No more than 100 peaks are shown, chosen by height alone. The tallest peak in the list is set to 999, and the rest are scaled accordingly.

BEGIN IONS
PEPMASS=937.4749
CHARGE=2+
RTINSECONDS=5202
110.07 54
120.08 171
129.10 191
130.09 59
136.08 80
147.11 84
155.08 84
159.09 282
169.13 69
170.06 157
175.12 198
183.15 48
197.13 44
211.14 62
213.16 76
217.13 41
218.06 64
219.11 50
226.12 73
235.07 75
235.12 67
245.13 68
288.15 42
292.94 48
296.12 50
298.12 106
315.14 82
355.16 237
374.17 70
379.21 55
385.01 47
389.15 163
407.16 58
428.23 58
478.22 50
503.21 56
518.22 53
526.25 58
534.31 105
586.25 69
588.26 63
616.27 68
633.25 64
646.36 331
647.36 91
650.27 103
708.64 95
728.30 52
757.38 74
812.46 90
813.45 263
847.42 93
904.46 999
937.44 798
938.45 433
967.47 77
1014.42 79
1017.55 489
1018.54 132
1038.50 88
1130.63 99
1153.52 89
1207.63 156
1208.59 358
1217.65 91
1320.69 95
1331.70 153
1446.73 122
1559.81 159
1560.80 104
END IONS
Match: WQLDNSLIGSNPGLGFR
Probability correct: 0.90
Modified residues: none
Theoretical neutral mass: 1872.9482 Da
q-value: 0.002
Organism: Apis mellifera
Precursor neutral mass: 1872.935 Da
Order taken from the database: W1-Q2, G9-N11, P12-L14, G15-F16
Assignments: 175.12 = y1+; 379.21 = y3+; 646.36 = y6+; 904.46 = y9+; 1017.55 = y10+; 1130.63 = y11+; 1217.65 = y12+; 1331.70 = y13+; 1446.73 = y14+; 1559.81 = y15+; 315.14 = b2+; 428.23 = b3+; 298.12 = b2-NH3+; 155.08 = internal PG; 120.08 = imm F; 159.09 = imm W; 1560.80 = y15+ isotope

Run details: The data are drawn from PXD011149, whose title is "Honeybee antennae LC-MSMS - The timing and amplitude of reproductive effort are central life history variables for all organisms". Sample organism: Apis mellifera. Protease: trypsin. Run on Q Exactive.